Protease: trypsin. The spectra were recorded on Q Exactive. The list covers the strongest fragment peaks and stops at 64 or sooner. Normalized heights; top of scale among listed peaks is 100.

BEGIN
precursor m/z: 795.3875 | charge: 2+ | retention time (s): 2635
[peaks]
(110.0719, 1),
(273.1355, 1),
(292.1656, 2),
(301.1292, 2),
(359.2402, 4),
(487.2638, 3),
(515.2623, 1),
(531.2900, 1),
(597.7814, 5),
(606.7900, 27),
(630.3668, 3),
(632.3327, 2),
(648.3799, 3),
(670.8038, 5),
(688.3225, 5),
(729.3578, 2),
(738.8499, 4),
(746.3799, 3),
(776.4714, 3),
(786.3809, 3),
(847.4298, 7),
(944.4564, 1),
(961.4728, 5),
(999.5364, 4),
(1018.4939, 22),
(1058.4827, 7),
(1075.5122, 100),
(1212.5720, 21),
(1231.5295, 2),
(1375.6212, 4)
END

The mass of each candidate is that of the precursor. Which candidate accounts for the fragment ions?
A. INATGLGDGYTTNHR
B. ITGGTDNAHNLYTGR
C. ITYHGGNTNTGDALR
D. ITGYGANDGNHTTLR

C - ITYHGGNTNTGDALR.

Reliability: 0.99
Fragment matches: {"imm H": 110.0719, "YH-CO internal": 273.1355, "YH internal": 301.1292, "y3": 359.2402, "a4": 487.2638, "b4": 515.2623, "y5": 531.2900, "y12-H2O^2+": 597.7814, "y12^2+": 606.7900, "y6": 632.3327, "y13^2+": 688.3225, "y7-NH3": 729.3578, "y14^2+": 738.8499, "y7": 746.3799, "precursor-H2O^2+": 786.3809, "y8": 847.4298, "y9": 961.4728, "y10": 1018.4939, "y11-NH3": 1058.4827, "y11": 1075.5122, "y12": 1212.5720, "b12": 1231.5295}